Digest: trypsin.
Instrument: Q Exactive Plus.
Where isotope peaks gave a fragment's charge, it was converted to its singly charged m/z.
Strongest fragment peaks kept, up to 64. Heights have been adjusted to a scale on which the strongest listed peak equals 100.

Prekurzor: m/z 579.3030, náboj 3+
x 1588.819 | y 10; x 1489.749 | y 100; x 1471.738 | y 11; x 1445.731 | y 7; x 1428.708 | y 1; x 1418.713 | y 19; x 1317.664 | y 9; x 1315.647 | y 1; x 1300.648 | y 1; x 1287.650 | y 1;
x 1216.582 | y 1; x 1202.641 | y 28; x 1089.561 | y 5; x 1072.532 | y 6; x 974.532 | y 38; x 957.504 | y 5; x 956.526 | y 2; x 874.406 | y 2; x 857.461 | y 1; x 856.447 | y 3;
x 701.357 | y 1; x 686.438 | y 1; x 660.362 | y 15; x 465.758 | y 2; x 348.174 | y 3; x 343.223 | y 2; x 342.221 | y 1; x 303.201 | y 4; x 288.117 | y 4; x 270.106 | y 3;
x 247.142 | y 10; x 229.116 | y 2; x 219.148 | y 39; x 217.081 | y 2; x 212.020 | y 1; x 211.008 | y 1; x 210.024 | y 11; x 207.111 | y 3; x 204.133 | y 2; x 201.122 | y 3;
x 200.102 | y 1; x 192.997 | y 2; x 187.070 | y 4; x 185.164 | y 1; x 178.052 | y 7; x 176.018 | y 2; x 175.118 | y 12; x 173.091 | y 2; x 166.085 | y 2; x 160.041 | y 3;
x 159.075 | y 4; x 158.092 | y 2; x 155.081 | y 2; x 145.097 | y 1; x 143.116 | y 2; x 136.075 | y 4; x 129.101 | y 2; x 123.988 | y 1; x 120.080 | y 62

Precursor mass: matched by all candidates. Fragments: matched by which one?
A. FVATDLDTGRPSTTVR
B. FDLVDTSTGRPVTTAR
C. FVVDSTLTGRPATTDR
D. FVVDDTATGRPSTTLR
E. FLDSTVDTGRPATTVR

Which one? A, FVATDLDTGRPSTTVR. Match counts for b and y ions: 10 for A, 2 for B, 4 for C, 4 for D and 2 for E.

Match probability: 0.99
Peak annotations:
1489.749  y14
120.080  imm. F
219.148  a2
974.532  y9
1202.641  y11
1418.713  y13
660.362  y6
175.118  y1
1471.738  y14-H2O
247.142  b2
1588.819  y15
1317.664  y12
1072.532  y10-NH3
1089.561  y10
957.504  y9-NH3
288.117  internal-ATD
159.075  internal-TG
270.106  internal-ATD-H2O
201.122  internal-TV
217.081  internal-TD
155.081  internal-AT-H2O
229.116  internal-DL
956.526  y9-H2O
173.091  internal-AT
158.092  y1-NH3
145.097  internal-AT-CO
1300.648  y12-NH3